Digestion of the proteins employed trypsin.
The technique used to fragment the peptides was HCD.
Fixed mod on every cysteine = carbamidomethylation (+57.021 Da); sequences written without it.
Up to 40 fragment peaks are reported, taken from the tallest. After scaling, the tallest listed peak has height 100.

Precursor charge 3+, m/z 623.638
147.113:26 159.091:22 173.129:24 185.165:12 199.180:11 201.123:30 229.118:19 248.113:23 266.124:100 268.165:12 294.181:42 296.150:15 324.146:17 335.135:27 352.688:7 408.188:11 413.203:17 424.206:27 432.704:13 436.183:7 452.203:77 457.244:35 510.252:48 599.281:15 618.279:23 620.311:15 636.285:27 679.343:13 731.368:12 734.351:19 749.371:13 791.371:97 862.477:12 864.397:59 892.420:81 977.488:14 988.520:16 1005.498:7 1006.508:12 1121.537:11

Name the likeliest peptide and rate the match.
GAHWPSLDLTGNYYFK (secure)

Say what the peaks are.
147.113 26 y1
159.091 22 immonium W
173.129 24 int(SL-CO)
185.165 12 none
199.180 11 none
201.123 30 int(SL)
229.118 19 int(LD)
248.113 23 b3-H2O
266.124 100 b3
268.165 12 none
294.181 42 y2
296.150 15 int(HW-CO)
324.146 17 int(HW)
335.135 27 int(GNY)
352.688 7 none
408.188 11 none
413.203 17 int(PSLD)
424.206 27 a4
432.704 13 b8(2+)
436.183 7 int(TGNY)
452.203 77 b4
457.244 35 y3
510.252 48 none
599.281 15 none
618.279 23 b6-H2O
620.311 15 y4
636.285 27 b6
679.343 13 none
731.368 12 b7-H2O
734.351 19 y5
749.371 13 b7
791.371 97 y6
862.477 12 none
864.397 59 b8
892.420 81 y7
977.488 14 b9
988.520 16 none
1005.498 7 y8
1006.508 12 none
1121.537 11 none